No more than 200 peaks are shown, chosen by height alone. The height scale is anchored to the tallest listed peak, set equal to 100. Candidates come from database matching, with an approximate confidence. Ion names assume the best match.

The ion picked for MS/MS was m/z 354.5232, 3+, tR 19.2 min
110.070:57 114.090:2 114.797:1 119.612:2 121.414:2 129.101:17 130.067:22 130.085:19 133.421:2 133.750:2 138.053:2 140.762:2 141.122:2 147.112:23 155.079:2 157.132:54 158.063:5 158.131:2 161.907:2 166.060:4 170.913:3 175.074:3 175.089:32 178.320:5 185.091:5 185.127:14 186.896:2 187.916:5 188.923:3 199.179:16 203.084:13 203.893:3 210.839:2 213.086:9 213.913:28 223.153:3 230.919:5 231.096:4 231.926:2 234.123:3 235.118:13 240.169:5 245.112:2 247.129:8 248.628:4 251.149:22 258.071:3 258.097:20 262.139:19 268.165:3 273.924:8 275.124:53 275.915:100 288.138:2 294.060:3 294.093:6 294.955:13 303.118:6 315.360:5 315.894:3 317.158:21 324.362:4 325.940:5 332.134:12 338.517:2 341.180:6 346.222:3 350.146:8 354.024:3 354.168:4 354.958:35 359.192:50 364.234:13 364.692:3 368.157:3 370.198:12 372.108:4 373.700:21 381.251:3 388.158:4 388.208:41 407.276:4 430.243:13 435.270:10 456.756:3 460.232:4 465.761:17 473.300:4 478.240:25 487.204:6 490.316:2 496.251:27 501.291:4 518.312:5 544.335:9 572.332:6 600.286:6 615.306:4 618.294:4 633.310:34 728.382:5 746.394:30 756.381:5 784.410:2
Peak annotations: y1+ +K 147.112; y2+ +D 262.139; y3+ +P 359.192; y4+ +H 496.251; y4++ 248.628; y5+ +H 633.310; y5++ 317.158; y6+ +I 746.394; y6++ 373.700; y7++ +I 430.243; y8++ +A 465.761; b2+ +MA 203.084; y1-H2O+ 129.101; y1-NH3+ 130.085; y2-NH3+ 245.112; y3-H2O+ 341.180; y4-H2O+ 478.240; y6-H2O+ 728.382; y6-H2O++ 364.692; y8-H2O++ 456.756; a2+ 175.089; internal-HPD 350.146; internal-IIH 364.234; internal-IHH 388.208; internal-AIIH 435.270; internal-HHPD 487.204; internal-IIHH 501.291; immonium H 110.070
Ranking:
1. MAIIHHPDK (prob. 99%)
Modifications: none
Backbone bonds with an ion: 8 of 8
Residues whose order the peaks leave open: none

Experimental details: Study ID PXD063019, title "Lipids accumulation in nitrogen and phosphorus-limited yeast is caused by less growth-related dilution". The study covers Yarrowia lipolytica and Rhodotorula toruloides. Sample conditions: strain: IFO0880; material: cells; method: label-free data-dependent acquisition, Orbitrap Fusion Lumos. The digesting enzyme was trypsin. Fragmentation type: HCD.